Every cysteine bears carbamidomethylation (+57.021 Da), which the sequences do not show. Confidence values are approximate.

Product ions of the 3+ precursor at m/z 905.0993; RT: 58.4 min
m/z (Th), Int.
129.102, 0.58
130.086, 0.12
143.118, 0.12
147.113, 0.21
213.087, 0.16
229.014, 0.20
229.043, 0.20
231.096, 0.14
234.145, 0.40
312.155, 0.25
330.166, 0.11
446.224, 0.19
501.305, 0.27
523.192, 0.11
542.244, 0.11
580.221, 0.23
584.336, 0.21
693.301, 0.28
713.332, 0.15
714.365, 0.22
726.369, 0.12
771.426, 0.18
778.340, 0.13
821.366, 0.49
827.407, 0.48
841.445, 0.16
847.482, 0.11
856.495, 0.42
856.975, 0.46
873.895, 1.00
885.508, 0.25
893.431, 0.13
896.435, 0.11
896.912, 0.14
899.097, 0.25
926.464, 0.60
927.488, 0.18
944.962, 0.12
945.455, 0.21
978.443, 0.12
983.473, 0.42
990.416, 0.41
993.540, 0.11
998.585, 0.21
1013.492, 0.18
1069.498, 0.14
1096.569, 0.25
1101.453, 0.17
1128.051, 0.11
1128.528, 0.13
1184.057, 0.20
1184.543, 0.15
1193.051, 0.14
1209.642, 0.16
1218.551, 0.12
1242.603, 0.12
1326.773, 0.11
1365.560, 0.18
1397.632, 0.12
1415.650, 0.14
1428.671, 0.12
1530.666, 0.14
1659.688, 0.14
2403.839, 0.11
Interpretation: ETVETQHFNSIEDEKVTYSEISK [0.99]
PTMs: none; Molecular formula: C117H181N29O45; Calculated mass: 2712.2766 Da; Explained intensity: 33%; Protein: Ankyrin-3 (ANK3, Q12955)
Fragment annotation: y1 = 147.113, y2 = 234.145, y6 = 726.369, y7 = 827.407, y16++ = 944.962, y17++ = 1013.492, y19++ = 1128.051, b2 = 231.096, b3 = 330.166, b12 = 1415.650, b13 = 1530.666, b14 = 1659.688, b20++ = 1184.057, y1-H2O = 129.102, y1-NH3 = 130.086, b2-H2O = 213.087, b3-H2O = 312.155, b5-H2O = 542.244, b12-H2O = 1397.632, b14-H2O++ = 821.366, precursor-H2O+++ = 899.097

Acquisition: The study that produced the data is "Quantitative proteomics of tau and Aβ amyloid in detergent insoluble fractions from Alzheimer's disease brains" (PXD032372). Sample origin: Homo sapiens. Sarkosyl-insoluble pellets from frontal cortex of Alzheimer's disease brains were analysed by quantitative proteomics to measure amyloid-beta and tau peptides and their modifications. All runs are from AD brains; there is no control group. Conditions of this sample: material: frontal cortex; clinical group: Alzheimer's disease. Protein digestion was performed with trypsin. Run on Orbitrap Eclipse, fragmented with HCD.